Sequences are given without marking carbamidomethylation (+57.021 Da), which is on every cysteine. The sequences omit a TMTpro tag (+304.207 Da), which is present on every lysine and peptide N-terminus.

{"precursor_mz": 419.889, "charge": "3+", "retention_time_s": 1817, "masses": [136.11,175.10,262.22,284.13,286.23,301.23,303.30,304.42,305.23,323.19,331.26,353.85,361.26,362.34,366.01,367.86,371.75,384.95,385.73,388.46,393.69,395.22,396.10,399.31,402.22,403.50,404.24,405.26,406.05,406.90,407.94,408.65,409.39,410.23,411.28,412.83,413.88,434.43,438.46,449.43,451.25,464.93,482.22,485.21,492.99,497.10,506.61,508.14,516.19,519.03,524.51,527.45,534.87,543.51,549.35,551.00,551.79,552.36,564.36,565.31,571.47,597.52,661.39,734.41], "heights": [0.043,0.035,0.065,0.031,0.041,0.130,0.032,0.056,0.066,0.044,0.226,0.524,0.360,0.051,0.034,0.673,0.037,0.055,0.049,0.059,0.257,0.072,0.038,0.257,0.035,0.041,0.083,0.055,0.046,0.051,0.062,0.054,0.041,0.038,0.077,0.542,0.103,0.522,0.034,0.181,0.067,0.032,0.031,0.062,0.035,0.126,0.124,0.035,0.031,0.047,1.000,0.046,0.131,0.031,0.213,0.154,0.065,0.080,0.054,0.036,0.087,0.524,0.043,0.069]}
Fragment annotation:
y2 262.22
y5^2 331.26
y3 361.26
y3 13C 362.34
b3^2 367.86
y6^2 412.83
b1 434.43
b4^2 449.43
y4 524.51
b2 597.52
y5 661.39
b3 734.41
Top candidate: EYHYVSR
Confidence: 0.99
Chemical formula: C51[13C]7H85N13[15N]2O16 | Calculated monoisotopic mass: 1256.6474 Da | Share of listed intensity explained: 51% | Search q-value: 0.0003 | Protein: MAGUK p55 subfamily member 4 (Mpp4, Q6P7F1) | Species: Mus musculus

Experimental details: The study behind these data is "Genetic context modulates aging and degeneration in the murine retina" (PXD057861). The sample is from Mus musculus. Recorded for this sample: material: retina; mixed conditions: nine mouse strains at 4, 12 and 18 months, both sexes, plus pooled carrier channel. Proteolytic enzyme: trypsin. The mass spectrometer used was Orbitrap Eclipse, with CID as the fragmentation method. The fragment scans are low resolution (about ±0.5 m/z).